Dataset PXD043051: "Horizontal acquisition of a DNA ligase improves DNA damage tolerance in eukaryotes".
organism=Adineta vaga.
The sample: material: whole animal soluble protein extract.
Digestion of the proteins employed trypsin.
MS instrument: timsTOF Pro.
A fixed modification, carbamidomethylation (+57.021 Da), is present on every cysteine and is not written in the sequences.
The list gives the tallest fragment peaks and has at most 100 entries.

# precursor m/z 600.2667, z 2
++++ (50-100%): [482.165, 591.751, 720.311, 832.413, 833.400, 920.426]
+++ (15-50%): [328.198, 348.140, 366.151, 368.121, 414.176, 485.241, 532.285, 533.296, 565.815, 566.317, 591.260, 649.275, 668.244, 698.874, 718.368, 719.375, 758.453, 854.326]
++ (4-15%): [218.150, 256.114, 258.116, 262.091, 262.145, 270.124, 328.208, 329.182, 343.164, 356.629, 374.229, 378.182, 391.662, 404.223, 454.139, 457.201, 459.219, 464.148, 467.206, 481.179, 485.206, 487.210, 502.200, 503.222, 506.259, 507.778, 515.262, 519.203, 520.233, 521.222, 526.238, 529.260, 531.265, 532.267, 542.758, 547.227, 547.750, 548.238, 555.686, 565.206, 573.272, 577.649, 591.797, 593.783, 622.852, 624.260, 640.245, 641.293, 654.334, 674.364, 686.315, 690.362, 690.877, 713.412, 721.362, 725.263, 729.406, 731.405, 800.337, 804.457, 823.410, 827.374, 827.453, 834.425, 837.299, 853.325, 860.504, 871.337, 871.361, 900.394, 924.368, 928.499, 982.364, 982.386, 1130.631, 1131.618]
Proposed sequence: DDHNWWQAK
Conf.: confident
PTMs: none | Elemental formula: C54H70N16O16 | Mass error: +2.7 ppm | Explained intensity: 31% | Bonds covered: 7 of 8 | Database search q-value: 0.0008 | Residues the ladder does not order: A8-K9
Assignments:
- 482.165: b4
- 832.413: y6
- 591.751: p-NH3++
- 668.244: b5
- 368.121: b3
- 485.241: y7++
- 532.285: y4
- 591.260: p-H2O++
- 854.326: b6
- 328.198: y3-H2O
- 718.368: y5
- 329.182: y3-NH3
- 487.210: int NWW
- 640.245: a5
- 837.299: b6-NH3
- 464.148: b4-H2O
- 218.150: y2
- 542.758: y8++
- 982.386: b7
- 515.262: y4-NH3